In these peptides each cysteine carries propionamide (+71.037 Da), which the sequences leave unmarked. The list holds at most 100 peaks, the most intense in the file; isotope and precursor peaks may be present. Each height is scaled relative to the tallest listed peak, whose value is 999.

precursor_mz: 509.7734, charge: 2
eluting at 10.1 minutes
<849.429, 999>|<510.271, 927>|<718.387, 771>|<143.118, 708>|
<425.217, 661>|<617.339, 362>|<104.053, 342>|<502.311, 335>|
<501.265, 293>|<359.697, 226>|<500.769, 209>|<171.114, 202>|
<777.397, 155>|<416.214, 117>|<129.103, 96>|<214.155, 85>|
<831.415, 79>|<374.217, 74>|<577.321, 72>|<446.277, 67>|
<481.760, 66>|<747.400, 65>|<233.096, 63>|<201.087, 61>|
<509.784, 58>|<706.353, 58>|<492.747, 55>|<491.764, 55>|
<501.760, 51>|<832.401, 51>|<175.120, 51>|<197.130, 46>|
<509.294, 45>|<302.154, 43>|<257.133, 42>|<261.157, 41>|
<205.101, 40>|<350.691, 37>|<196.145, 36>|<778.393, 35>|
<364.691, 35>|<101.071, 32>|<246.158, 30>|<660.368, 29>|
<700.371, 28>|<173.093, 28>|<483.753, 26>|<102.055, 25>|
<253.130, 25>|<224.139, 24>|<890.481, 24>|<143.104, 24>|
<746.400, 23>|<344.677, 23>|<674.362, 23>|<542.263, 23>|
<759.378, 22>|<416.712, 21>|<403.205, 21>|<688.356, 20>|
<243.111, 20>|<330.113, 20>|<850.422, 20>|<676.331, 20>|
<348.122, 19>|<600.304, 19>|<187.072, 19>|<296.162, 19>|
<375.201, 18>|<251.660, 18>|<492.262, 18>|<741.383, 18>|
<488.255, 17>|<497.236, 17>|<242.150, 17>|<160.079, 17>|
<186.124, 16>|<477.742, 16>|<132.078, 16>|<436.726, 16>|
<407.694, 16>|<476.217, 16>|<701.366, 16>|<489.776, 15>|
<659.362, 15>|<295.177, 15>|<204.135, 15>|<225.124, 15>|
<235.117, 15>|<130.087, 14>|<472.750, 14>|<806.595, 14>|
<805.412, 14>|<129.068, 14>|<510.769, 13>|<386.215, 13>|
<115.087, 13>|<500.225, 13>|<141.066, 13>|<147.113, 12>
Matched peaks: 101.07 a1+, 102.06 E immonium, 104.05 M immonium, 129.10 y1-H2O+, 130.09 y1-NH3+, 147.11 y1+, 186.12 y2-H2O+, 204.14 y2+, 214.16 a2+, 224.14 b2-H2O+, 225.12 b2-NH3+, 242.15 b2+, 261.16 y3+, 295.18 b3-H2O+, 296.16 b3-NH3+, 344.68 y7-H2O++, 436.73 b9++, 446.28 y5+, 500.77 parent-H2O++, 501.27 parent-NH3++, 577.32 y6+, 688.36 y7-H2O+, 706.35 y7+, 759.38 y8-H2O+, 777.40 y8+, 778.39 y8+ isotope, 890.48 y9+
Proposed peptides:
  QLAEMGKGGK (confident, 99%)
PTMs: none
Cleavages seen: 8 of 9
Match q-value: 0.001
Protein: Signal recognition particle protein (ffh, A0A1M6KU80)
Observed mass: 1017.532 Da
Residues whose order the peaks leave open: G6-K7

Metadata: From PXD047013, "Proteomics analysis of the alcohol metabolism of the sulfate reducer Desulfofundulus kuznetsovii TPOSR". The material is from Desulfofundulus sp. TPOSR. The sample: strain: TPOSR (DSM 110707); genome: GCF_011393055.1; material: cells; treatment: lactate (20 mM) as electron donor; time: mid-exponential phase. The proteins had been digested by trypsin. Fragment spectra were generated by HCD and measured on Orbitrap Exploris 480.